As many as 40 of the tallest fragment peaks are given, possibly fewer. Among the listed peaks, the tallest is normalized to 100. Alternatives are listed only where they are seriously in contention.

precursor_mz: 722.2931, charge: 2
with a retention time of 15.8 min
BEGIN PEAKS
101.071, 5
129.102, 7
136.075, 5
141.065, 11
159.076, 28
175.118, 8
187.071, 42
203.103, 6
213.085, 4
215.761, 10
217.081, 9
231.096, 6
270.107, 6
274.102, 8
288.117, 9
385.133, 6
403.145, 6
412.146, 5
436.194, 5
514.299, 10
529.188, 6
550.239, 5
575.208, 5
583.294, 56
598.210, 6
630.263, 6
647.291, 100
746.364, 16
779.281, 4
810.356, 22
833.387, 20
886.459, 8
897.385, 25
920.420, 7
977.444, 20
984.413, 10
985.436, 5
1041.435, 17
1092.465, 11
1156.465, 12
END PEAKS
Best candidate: GETDGSSYPNGGM(ox)R
Assignment confidence: 0.99
Share of listed intensity explained: 84%
Precursor neutral mass: 1442.572 Da
Residues the ladder does not order: G1-E2, G11-M13
Assigned peaks:
BEGIN PEAKS
101.071, 5 = ?
129.102, 7 = ?
136.075, 5 = immonium Y
141.065, 11 = ?
159.076, 28 = a2
175.118, 8 = y1
187.071, 42 = b2
203.103, 6 = int ET-CO
213.085, 4 = int ET-H2O
215.761, 10 = ?
217.081, 9 = int TD
231.096, 6 = int ET
270.107, 6 = b3-H2O
274.102, 8 = int TDG
288.117, 9 = b3
385.133, 6 = b4-H2O
403.145, 6 = b4
412.146, 5 = ?
436.194, 5 = y4
514.299, 10 = ?
529.188, 6 = b6-H2O
550.239, 5 = y5
575.208, 5 = ?
583.294, 56 = y6-CH4SO
598.210, 6 = ?
630.263, 6 = y6-NH3
647.291, 100 = y6
746.364, 16 = ?
779.281, 4 = b8-H2O
810.356, 22 = y7
833.387, 20 = y8-CH4SO
886.459, 8 = ?
897.385, 25 = y8
920.420, 7 = y9-CH4SO
977.444, 20 = y10-CH4SO
984.413, 10 = y9
985.436, 5 = ?
1041.435, 17 = y10
1092.465, 11 = y11-CH4SO
1156.465, 12 = y11
END PEAKS

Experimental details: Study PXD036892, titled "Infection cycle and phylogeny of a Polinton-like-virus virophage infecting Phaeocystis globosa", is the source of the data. Proteolytic enzyme: trypsin. Fragmentation was carried out by HCD.